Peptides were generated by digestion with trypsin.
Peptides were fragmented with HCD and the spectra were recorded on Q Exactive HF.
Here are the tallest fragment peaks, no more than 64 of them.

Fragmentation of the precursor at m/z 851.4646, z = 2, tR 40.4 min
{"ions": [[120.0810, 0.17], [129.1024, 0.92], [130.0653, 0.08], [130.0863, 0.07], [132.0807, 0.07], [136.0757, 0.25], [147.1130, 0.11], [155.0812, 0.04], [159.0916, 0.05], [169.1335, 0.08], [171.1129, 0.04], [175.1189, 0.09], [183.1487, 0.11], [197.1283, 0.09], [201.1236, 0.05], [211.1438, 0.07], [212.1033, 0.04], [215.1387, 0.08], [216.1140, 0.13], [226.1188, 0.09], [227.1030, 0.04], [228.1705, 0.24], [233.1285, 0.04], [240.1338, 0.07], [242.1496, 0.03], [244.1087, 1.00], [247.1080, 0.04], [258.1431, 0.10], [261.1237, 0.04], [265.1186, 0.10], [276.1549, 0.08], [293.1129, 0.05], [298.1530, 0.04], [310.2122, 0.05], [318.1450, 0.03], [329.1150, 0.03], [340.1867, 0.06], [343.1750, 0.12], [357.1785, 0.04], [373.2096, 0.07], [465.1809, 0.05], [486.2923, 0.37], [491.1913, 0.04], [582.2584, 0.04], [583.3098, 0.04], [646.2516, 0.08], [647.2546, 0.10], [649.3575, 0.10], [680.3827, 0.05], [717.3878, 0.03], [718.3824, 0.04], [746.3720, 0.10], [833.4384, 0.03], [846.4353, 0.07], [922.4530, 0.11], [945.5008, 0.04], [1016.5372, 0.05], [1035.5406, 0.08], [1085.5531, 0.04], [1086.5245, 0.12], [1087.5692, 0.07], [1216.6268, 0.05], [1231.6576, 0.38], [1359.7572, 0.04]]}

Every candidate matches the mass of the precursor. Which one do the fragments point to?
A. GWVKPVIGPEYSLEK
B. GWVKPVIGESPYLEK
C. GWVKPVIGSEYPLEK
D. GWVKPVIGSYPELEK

GWVKPVIGSEYPLEK, labeled C. How many b and y ions match? 9 for A, 10 for B, 12 for C and 9 for D.

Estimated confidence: confident, 99%
Fragment ions:
y1 +K: 147.1130
y2 +E: 276.1549
y4 +PL: 486.2923
y5 +Y: 649.3575
y8 +GSE: 922.4530
y9 +I: 1035.5406
y11 +PV: 1231.6576
y12 +K: 1359.7572
y12(2+): 680.3827
b2 +GW: 244.1087
b3 +V: 343.1750
b11: 1216.6268
y1-H2O: 129.1024
y1-NH3: 130.0863
y2-H2O: 258.1431
a2: 216.1140
internal PV-CO: 169.1335
internal IG: 171.1129
internal PL-CO: 183.1487
internal PV: 197.1283
internal PL: 211.1438
internal VK: 228.1705
internal YP-CO: 233.1285
internal YP: 261.1237
internal EY-CO: 265.1186
internal EY: 293.1129
internal PVI: 310.2122
internal PLE: 340.1867
internal PVIGSE: 583.3098
imm(Y): 136.0757
imm(W): 159.0916